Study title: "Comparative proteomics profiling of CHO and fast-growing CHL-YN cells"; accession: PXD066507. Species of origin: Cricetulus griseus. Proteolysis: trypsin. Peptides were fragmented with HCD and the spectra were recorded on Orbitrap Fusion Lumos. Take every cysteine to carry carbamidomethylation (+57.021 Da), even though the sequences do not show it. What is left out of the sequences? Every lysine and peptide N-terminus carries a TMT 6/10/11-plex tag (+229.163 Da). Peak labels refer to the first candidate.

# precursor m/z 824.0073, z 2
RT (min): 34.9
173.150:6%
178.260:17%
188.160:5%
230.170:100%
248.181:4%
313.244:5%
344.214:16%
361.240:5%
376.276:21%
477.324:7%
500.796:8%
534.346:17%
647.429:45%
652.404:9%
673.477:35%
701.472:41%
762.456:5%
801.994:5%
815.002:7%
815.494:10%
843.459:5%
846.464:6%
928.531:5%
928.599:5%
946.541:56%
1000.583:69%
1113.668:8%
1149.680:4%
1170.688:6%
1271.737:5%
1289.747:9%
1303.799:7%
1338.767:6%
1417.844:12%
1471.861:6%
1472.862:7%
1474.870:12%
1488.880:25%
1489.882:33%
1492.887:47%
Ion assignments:
376.276  y1 +K
477.324  y2 +T
534.346  y3 +G
647.429  y4 +L
762.456  y5 +D
946.541  y7 +PS
1303.799  y8 +K
652.404  y8++
344.214  b1 +N
701.472  b2 +K
1000.583  b5 +PSD
500.796  b5++
1113.668  b6 +L
1170.688  b7 +G
1271.737  b8 +T
928.531  y7-H2O
673.477  a2
815.002  precursor-H2O++
815.494  precursor-NH3++
230.170  cleaved tag
Proposed sequence: NKPSDLGTK
Conf.: confident
Modifications: only the fixed ones
Elemental formula: C64[13C]12H130N15[15N]3O21
Monoisotopic mass: 1645.9972 Da
Intensity explained: 68%
Cleavages seen: 7 of 8
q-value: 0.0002
Observed mass: 1646.000 Da
Order not fixed by the main ion series: P3-S4